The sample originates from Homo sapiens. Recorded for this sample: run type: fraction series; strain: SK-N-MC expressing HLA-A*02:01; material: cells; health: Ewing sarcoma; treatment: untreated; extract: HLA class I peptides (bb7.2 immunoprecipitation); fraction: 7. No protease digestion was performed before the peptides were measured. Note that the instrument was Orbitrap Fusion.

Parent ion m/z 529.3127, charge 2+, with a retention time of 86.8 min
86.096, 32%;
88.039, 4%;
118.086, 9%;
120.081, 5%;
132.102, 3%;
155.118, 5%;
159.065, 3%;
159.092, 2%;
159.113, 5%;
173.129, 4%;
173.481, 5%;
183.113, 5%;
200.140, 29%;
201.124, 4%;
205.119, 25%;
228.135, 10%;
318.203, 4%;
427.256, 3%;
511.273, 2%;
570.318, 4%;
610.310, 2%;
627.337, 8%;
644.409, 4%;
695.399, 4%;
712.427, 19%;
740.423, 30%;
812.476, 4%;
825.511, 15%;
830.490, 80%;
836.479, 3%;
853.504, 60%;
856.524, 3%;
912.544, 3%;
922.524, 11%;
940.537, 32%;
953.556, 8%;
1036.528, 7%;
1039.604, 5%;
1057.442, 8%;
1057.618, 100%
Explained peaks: 118.086 -> y1 +V, 205.119 -> y2 +S, 318.203 -> y3 +L, 644.409 -> y6 +RGI, 830.490 -> y7 +W, 228.135 -> b2 +NI, 570.318 -> b4 +WR, 627.337 -> b5 +G, 740.423 -> b6 +I, 853.504 -> b7 +L, 427.256 -> b7++, 940.537 -> b8 +S, 812.476 -> y7-H2O, 610.310 -> b5-NH3, 836.479 -> b7-NH3, 922.524 -> b8-H2O, 200.140 -> a2, 712.427 -> a6, 825.511 -> a7, 912.544 -> a8, 1057.618 -> parent, 173.129 -> int LS-CO, 183.113 -> int LS-H2O, 201.124 -> int LS, 86.096 -> imm L/I, 159.092 -> imm W
Match: NIWRGILSV (confidence 99%)
Formula: C49H80N14O12
Mass error: +2.7 ppm
Matched intensity: 88%